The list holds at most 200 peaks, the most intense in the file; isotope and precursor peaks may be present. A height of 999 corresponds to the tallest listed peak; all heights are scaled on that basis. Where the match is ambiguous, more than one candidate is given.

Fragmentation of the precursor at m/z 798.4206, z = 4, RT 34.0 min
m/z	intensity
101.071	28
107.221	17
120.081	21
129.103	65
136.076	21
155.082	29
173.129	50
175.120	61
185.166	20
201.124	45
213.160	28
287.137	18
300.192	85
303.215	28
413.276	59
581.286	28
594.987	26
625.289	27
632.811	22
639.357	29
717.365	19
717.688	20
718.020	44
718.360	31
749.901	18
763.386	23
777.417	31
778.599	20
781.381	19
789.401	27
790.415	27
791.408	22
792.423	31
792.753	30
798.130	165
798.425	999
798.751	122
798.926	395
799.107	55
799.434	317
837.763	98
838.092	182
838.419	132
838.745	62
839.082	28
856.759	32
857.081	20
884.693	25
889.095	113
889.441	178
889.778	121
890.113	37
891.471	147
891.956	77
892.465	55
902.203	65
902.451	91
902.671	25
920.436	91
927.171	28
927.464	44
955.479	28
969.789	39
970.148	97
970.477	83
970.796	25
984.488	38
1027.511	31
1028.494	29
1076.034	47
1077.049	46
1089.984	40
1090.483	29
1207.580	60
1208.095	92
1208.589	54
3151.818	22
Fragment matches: 175.120 -> y1 +R | 303.215 -> y2 +K | 639.357 -> y10(2+) | 777.417 -> y12(2+) +FE | 891.471 -> y14(2+) +PM | 955.479 -> y15(2+) +Q | 1207.580 -> y19(2+) | 837.763 -> y20(3+) +P | 856.759 -> y21(3+) +G | 889.095 -> y22(3+) +P | 201.124 -> b2 +TV | 300.192 -> b3 +V | 413.276 -> b4 +I | 173.129 -> a2 | 798.425 -> precursor(4+) | 101.071 -> Q immonium | 120.081 -> F immonium | 838.092 -> y20(3+) 13C | 838.419 -> y20(3+) 13C2
Peptide candidates: {"TVVILPGPPFEMQPMFENHVRPELEKR": 0.99}
Calculated mass: 3189.6467 Da | Backbone bonds with an ion: 13 of 26 | Residues whose order the peaks leave open: T1-V2, P9-M12, P14-M15, F16-E17, N18-E25

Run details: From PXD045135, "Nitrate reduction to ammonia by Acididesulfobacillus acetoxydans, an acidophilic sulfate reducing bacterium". Material from Acididesulfobacillus acetoxydans was analysed. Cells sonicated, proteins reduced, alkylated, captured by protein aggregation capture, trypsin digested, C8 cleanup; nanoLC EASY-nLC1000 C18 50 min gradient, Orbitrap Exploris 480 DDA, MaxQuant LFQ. Conditions of this sample: strain: DSM 29876; material: cells; medium: anoxic basal medium with glycerol and yeast extract; time: mid-exponential phase; treatment: nitrate as electron acceptor (20 mM nitrate). Digestion: trypsin. The fragmentation method was HCD, and the measurements were made on Orbitrap Exploris 480.